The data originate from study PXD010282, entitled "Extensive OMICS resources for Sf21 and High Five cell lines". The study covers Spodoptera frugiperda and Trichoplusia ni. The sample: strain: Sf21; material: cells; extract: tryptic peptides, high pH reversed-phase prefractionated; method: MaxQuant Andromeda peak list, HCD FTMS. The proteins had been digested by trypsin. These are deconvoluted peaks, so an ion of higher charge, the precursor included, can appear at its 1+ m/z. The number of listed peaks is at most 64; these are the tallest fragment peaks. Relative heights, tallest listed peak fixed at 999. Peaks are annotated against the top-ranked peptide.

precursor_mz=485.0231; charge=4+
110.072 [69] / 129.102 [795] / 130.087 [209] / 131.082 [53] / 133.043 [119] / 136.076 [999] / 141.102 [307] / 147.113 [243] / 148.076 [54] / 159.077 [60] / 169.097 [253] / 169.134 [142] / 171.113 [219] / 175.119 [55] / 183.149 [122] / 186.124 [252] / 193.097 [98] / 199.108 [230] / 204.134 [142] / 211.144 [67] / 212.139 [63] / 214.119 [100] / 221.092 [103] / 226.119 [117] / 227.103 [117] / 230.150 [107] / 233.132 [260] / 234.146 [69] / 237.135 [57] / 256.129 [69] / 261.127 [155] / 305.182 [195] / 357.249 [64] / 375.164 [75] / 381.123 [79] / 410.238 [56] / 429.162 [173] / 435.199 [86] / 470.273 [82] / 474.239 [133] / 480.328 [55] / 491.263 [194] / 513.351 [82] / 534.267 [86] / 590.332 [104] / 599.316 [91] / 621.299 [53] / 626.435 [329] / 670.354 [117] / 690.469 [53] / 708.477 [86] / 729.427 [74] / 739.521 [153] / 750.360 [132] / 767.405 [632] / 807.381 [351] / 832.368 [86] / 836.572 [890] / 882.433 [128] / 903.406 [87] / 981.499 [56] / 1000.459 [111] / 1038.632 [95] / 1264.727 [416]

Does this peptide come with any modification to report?
None.

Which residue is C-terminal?
Lysine, symbol K.

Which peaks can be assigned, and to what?
- 147.11: y1 +K
- 357.25: y3 +PL
- 513.35: y4 +R
- 626.44: y5 +L
- 739.52: y6 +L
- 836.57: y7 +P
- 1038.63: y9 +SD
- 1264.73: y11 +PE
- 199.11: b2 +TP
- 129.10: y1-H2O
- 130.09: y1-NH3
- 171.11: a2
- 256.13: PAS internal
- 429.16: PESD internal
- 480.33: PLLR internal
- 690.47: PLLRPL internal

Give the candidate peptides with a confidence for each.
TPASSTKPESDPLLRPLK 99%

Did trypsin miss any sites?
None present.